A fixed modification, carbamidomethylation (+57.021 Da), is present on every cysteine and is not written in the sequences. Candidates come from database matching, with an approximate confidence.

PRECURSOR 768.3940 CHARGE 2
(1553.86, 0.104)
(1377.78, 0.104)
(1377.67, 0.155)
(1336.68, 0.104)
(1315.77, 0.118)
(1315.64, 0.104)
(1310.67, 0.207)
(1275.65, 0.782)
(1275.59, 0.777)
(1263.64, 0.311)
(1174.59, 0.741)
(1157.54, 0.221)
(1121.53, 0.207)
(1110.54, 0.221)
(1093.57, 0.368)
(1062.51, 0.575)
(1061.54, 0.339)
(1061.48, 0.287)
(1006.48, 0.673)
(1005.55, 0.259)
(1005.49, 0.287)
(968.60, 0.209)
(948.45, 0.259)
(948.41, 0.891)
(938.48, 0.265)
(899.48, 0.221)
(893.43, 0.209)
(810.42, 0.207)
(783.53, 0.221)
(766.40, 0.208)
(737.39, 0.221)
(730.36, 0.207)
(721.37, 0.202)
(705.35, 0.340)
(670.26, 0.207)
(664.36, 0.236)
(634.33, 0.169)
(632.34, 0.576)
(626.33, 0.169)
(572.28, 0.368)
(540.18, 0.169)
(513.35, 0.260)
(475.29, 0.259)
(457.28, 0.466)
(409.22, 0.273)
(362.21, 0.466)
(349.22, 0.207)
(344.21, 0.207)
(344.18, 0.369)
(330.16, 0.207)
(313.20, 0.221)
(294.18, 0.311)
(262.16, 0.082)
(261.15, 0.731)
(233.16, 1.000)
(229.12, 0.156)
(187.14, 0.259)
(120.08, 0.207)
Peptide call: FITLIDNFYDFK
Probability: 0.99
Modified residues: none
Calculated monoisotopic mass: 1534.7708 Da
Precursor mass error: +1.7 ppm
Explained intensity: 30%
Backbone bonds with an ion: 6 of 11
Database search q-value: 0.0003
Neutral mass: 1534.773 Da
Annotated peaks: 233.16 a2, 294.18 y2, 362.21 b3, 409.22 y3, 457.28 b4-H2O, 475.29 b4, 572.28 y4, 948.41 y7, 1061.48 y8, 1110.54 b9-NH3, 1157.54 y9-NH3, 1174.59 y9

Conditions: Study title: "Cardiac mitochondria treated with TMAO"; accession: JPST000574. The sample was prepared from Mus musculus. Sample details: run type: fraction series; material: cardiac mitochondria; extract: SDS-PAGE in-gel tryptic digest. Proteins were digested with trypsin. Recorded on TripleTOF 5600.